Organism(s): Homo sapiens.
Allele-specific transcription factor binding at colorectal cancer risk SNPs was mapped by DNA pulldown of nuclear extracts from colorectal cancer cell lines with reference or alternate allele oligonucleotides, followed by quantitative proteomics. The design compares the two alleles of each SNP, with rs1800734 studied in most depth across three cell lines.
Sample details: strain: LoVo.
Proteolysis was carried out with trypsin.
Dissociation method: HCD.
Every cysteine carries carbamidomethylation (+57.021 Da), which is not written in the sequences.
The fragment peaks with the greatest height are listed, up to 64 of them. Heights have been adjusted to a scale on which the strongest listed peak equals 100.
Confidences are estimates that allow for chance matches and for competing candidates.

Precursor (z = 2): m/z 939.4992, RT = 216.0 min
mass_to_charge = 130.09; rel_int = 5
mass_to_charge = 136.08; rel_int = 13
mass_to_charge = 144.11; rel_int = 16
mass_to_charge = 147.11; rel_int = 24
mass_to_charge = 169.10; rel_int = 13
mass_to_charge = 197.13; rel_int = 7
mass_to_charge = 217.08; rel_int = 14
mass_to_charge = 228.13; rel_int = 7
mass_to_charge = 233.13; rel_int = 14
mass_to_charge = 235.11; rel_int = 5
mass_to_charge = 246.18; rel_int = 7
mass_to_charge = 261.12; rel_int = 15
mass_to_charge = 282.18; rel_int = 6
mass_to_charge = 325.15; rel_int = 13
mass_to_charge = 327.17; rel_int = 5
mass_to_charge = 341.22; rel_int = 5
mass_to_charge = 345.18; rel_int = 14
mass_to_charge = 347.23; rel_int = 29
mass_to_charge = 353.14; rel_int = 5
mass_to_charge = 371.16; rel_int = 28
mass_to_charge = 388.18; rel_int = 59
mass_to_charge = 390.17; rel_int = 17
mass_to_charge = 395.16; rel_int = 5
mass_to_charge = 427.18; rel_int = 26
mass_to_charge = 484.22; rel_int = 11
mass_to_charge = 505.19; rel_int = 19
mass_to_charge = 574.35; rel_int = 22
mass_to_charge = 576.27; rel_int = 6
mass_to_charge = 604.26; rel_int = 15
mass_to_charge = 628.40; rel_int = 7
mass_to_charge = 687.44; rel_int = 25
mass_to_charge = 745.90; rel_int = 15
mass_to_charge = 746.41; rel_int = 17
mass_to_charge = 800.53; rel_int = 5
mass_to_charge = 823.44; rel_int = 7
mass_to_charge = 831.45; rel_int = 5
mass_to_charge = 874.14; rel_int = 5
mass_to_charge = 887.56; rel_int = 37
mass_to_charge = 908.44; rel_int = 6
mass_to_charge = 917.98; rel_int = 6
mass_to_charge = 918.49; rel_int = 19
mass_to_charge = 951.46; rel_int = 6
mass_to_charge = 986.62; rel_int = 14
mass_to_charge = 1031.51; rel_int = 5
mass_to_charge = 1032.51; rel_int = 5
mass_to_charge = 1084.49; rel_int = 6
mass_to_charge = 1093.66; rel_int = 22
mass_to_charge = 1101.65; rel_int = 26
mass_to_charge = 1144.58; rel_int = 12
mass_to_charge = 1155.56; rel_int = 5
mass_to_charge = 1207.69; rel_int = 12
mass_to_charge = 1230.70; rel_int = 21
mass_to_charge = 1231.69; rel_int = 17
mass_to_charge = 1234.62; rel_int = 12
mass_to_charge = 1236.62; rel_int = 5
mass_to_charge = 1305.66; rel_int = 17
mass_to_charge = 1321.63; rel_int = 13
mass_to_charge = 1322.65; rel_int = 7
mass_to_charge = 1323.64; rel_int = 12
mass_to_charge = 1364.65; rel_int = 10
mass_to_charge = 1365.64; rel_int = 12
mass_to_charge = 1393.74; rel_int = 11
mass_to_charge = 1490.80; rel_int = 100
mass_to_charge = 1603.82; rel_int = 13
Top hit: [Carbamyl]-TDKPYEDVSIINITVK, probability 0.90; alternatively TDK[Carbamyl]PYEDVSIINITVK, probability 0.05
Molecular formula: C83H136N20O29; Intensity explained: 58%; Cleavages seen: 12 of 15; Protein match: Peptidylprolyl isomerase domain and WD repeat-containing protein 1 (PPWD1, Q96BP3); Protein's organism: Homo sapiens; Precursor neutral mass: 1876.984 Da
Fragment ions, taking the likeliest candidate: 147.11 [y1]; 246.18 [y2]; 347.23 [y3]; 574.35 [y5]; 687.44 [y6]; 800.53 [y7]; 887.56 [y8]; 986.62 [y9]; 1101.65 [y10]; 1230.70 [y11]; 1393.74 [y12]; 1490.80 [y13]; 745.90 [y13^2]; 388.18 [b3]; 130.09 [y1-17]; 371.16 [b3-17]; 228.13 [IN internal]; 233.13 [PY-28 internal]; 261.12 [PY internal]; 341.22 [IIN internal]; 390.17 [PYE internal]; 505.19 [PYED internal]; 604.26 [PYEDV internal]; 136.08 [immonium Y]; 746.41 [y13^2 isotope]